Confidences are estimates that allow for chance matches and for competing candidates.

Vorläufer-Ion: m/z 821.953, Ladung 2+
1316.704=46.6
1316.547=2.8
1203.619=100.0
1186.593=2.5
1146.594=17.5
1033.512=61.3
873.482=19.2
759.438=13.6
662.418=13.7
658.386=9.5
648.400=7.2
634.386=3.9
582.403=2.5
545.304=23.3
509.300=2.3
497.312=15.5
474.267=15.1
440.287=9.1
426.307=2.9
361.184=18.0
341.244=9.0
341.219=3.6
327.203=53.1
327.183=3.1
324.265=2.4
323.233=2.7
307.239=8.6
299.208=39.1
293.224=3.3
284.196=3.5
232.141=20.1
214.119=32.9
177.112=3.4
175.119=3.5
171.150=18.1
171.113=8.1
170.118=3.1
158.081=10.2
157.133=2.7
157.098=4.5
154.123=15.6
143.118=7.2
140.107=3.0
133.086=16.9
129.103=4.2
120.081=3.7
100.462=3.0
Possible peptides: {"(+43.01)-LGILGLC(+57.02)NTLAIEGR": "fairly confident, 90%"}
Calculated mass: 1641.8872 Da
Protein match: Peroxisomal multifunctional enzyme type 2 (Hsd17b4, P51660)
Assigned peaks: 1203.619 y11, 1033.512 y9, 327.203 b3, 1316.704 y12, 299.208 a3, 214.119 b2, 545.304 y5, 232.141 y2, 873.482 y8, 361.184 y3, 1146.594 y10, 497.312 b5, 474.267 y4, 759.438 y7, 658.386 y6, 440.287 b4, 171.113 int. GI, 143.118 int. GI-28, 157.098 b1, 129.103 a1, 341.219 int. GILG, 175.119 y1, 284.196 int. GIL, 1186.593 y11-17

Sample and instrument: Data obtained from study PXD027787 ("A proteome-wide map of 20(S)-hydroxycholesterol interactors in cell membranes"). Sample species: Mus musculus. Biotinylated probe pulldowns from NIH3T3 cell lysates; on-bead reduction, alkylation and trypsin digestion; C18 stage-tip desalting; TMT6/TMT10 labelling or label-free; Orbitrap Eclipse with real-time search and Q Exactive HF. Conditions of this sample: strain: NIH3T3; material: cell lysate; extract: biotinylated 20(S)-hydroxycholesterol probe pulldown. The digestion used trypsin. Fragmentation: HCD.